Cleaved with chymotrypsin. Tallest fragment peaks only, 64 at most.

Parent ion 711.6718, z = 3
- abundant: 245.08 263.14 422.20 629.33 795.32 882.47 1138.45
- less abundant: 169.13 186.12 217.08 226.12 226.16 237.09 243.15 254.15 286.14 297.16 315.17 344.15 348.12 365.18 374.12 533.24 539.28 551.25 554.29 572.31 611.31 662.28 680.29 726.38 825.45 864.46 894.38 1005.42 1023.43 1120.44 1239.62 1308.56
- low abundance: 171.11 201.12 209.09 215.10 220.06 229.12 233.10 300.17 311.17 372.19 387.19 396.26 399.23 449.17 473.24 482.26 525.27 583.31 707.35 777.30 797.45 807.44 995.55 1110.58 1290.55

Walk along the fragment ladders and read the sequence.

Precursor m/z 711.6718, charge 3+, neutral mass 2131.994 Da.

Reading from the C-terminal end, the y series starts at water plus a proton (19.018):
y? 237.09: +218.07 = a gap that could be A + M(+15.99), or M + S
y? 365.18: +128.09 = K
y? 422.20: +57.02 = G
y? 551.25: +129.05 = E
y? 680.29: +129.04 = E
y? 795.32: +115.03 = D
y? 894.38: +99.06 = V
y? 1023.43: +129.05 = E
y? 1138.45: +115.02 = D
y? 1308.56: +170.11 = a gap that could be A + V, or G + L/I
Step from the last y ion to MH+: 824.44 = an open gap

b fragments, read from the N-terminus, starting with one proton (1.007):
b2 243.15: +242.14 = a gap that could be E + L/I, or K + N
b3 372.19: +129.04 = E
b4 473.24: +101.05 = T
b5 572.31: +99.07 = V
b6 629.33: +57.02 = G
b7 726.38: +97.05 = P
b8 825.45: +99.07 = V
b9 882.47: +57.02 = G
b10 995.55: +113.08 = L/I
b11 1110.58: +115.03 = D
b12 1239.62: +129.04 = E

These singly charged ions give only part of the sequence: [242.14 Da]ETVGPVGLDEVDEEGK[218.07 Da]. Each L may be isoleucine.

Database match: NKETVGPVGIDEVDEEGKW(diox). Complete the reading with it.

242.14 = NK (calculated 242.138)
218.07 = W(diox) (calculated 218.069)
The peptide's calculated mass is 2131.991 Da.

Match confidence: 90%
Identified fragments: 795.32 (y_6); 629.33 (b_6); 422.20 (y_3); 1138.45 (y_9); 245.08 (internal-DE); 882.47 (b_9); 894.38 (y_7); 186.12 (internal-GK); 1308.56 (y_11); 217.08 (internal-DE-CO); 551.25 (y_4); 365.18 (y_2); 825.45 (b_8); 680.29 (y_5); 1023.43 (y_8); 533.24 (y_4-H2O); 611.31 (b_6-H2O); 572.31 (b_5); 662.28 (y_5-H2O); 726.38 (b_7); 243.15 (b_2); 554.29 (b_5-H2O); 237.09 (y_1); 1005.42 (y_8-H2O); 254.15 (internal-VGP); 315.17 (b_6 2+); 286.14 (internal-GID); 374.12 (internal-DEE); 1239.62 (b_12); 864.46 (b_9-H2O); 344.15 (internal-DEV); 1120.44 (y_9-H2O); 226.12 (b_2-NH3); 372.19 (b_3); 171.11 (internal-GI); 995.55 (b_10); 777.30 (y_6-H2O); 1110.58 (b_11); 482.26 (internal-PVGID); 229.12 (internal-ID); 473.24 (b_4); 215.10 (internal-VD); 201.12 (internal-TV); 797.45 (a_8); 311.17 (internal-GPVG); 1290.55 (y_11-H2O); 807.44 (b_8-H2O); 387.19 (internal-ETVG)